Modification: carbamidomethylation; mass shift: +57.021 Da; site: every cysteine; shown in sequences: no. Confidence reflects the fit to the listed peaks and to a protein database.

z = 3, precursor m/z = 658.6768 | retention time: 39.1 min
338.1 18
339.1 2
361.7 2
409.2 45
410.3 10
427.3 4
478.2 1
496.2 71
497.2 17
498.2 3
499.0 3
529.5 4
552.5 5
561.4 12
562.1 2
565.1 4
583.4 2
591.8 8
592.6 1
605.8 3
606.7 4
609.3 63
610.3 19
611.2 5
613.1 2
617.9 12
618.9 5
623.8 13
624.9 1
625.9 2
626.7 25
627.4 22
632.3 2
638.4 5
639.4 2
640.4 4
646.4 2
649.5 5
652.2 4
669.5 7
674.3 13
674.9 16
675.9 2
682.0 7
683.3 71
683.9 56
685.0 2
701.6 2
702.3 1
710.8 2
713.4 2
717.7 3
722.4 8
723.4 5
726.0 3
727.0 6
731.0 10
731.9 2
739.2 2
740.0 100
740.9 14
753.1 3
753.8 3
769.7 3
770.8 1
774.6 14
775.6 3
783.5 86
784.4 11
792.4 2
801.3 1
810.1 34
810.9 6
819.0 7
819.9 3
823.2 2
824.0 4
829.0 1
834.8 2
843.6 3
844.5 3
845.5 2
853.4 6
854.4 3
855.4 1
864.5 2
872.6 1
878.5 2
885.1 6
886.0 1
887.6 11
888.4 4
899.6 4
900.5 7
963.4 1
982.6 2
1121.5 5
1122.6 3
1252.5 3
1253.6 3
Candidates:
1. SIQAQVHDLEMLISAYR - 99%
Formula: C86H140N24O27S
Calculated mass: 1973.0040 Da
Mass error: +2.3 ppm
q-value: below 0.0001
From protein: Fructose-1,6-bisphosphatase class 3 (fbp, A0AAC9W1U4)
Position in protein: 637-653
Species: Eubacterium limosum
Measured neutral mass: 1973.009 Da
Interpreted peaks: 338.1 = y2, 361.7 = y6²⁺, 409.2 = y3, 410.3 = y3+i, 496.2 = y4, 497.2 = y4+i, 561.4 = b10²⁺, 605.8 = y10²⁺, 609.3 = y5, 617.9 = b11-H2O²⁺, 626.7 = b11²⁺, 627.4 = b6, 674.3 = y11²⁺ or b12-H2O²⁺, 683.3 = b12²⁺, 722.4 = y6, 731.0 = b13-H2O²⁺, 740.0 = b13²⁺, 774.6 = b14-H2O²⁺, 783.5 = b14²⁺, 810.1 = b15-H2O²⁺, 819.0 = b15²⁺, 853.4 = y7, 854.4 = y7+i, 887.6 = y15²⁺, 900.5 = b16²⁺, 982.6 = y8, 1121.5 = b10, 1122.6 = b10+i, 1252.5 = b11, 1253.6 = b11+i

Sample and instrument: The origin of the sample is Eubacterium limosum. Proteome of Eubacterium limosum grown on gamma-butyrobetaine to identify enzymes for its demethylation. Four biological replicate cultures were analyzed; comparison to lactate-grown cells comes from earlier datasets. Conditions of this sample: strain: ATCC 8486; genome: CP019962.1; material: cells; treatment: gamma-butyrobetaine as growth substrate; dose: 50 mM; medium: defined anaerobic low salt medium. Protease used: trypsin. Spectrometer: Orbitrap Fusion. Fragments were measured at unit resolution, so match them within 0.5 m/z.